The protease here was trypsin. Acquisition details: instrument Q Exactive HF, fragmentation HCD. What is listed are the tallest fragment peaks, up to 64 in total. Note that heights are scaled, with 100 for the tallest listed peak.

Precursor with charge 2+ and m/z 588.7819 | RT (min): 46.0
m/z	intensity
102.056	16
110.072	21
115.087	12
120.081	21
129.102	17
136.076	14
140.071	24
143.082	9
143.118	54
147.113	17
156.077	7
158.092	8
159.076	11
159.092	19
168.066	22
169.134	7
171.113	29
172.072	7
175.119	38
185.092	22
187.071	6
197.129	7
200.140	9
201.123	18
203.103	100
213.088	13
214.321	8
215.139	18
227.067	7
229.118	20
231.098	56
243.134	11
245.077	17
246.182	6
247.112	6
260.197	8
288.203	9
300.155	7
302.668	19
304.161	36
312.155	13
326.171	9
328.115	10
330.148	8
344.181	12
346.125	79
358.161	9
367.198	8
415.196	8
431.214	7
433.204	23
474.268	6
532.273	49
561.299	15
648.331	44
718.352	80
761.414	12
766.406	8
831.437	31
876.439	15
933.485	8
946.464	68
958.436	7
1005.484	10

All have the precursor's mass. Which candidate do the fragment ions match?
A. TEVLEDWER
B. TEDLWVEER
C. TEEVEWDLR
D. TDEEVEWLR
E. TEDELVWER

Choice B (TEDLWVEER). In terms of matched b and y ions, the counts are 4 for A, 9 for B, 5 for C, 4 for D and 6 for E.

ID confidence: near certain, 99%
Peak identities: 175.119 y_1+ | 304.161 y_2+ | 433.204 y_3+ | 532.273 y_4+ | 718.352 y_5+ | 831.437 y_6+ | 946.464 y_7+ | 231.098 b_2+ | 346.125 b_3+ | 158.092 y_1-NH3+ | 415.196 y_3-H2O+ | 213.088 b_2-H2O+ | 328.115 b_3-H2O+ | 203.103 a_2+ | 201.123 int(DL-CO) | 227.067 int(ED-H2O) | 229.118 int(DL) | 245.077 int(ED) | 358.161 int(EDL) | 102.056 immonium E | 159.092 immonium W